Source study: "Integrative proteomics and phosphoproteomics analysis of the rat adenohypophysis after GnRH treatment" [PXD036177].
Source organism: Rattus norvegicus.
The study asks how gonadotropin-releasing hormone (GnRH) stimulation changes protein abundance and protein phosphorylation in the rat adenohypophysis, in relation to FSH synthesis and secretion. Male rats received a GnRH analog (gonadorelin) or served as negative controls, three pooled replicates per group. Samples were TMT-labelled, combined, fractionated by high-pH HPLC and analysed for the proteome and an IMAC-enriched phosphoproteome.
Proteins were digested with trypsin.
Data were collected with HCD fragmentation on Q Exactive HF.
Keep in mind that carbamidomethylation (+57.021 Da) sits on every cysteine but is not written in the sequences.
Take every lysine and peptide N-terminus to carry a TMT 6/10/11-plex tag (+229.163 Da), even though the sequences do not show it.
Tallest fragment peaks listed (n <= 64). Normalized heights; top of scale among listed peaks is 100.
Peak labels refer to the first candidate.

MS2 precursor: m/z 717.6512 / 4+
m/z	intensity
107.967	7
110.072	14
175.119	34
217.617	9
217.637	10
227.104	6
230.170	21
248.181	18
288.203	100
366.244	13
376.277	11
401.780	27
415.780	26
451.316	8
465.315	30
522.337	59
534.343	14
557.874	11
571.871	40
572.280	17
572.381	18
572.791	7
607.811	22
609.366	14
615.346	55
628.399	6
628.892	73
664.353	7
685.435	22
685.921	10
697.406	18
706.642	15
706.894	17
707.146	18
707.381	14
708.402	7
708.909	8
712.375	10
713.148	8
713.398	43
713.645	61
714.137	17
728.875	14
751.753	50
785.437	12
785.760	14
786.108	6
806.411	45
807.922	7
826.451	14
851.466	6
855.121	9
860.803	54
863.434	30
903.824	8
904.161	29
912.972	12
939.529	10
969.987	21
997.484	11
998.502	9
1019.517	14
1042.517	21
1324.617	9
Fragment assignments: {"175.119": "y1 +R", "288.203": "y2 +I", "615.346": "y5 +TPE", "1042.517": "y9", "806.411": "y14^2+", "863.434": "y15^2+ +N", "912.972": "y16^2+ +V", "969.987": "y17^2+ +N", "1019.517": "y18^2+ +V", "366.244": "b3^2+ +KGS", "415.780": "b4^2+ +V", "465.315": "b5^2+ +V", "522.337": "b6^2+ +N", "571.871": "b7^2+ +V", "628.892": "b8^2+ +N", "609.366": "b13^3+", "751.753": "b17^3+", "785.437": "b18^3+ +T", "860.803": "b20^3+ +PE", "713.148": "precursor-H2O^4+", "227.104": "int PE", "230.170": "tag ion"}
Peptide candidates:
  KGSVVNVNPTNTRPQSDTPEIR	very high
Modifications: only the fixed ones
Elemental formula: C116[13C]8H209N35[15N]2O40
Calculated mass: 2866.5667 Da
Precursor mass error: +3.1 ppm
Explained intensity: 55%
Protein's organism: Rattus norvegicus
Neutral mass: 2866.576 Da
Order taken from the database: K1-S3, P9-R13, P14-D17, P19-E20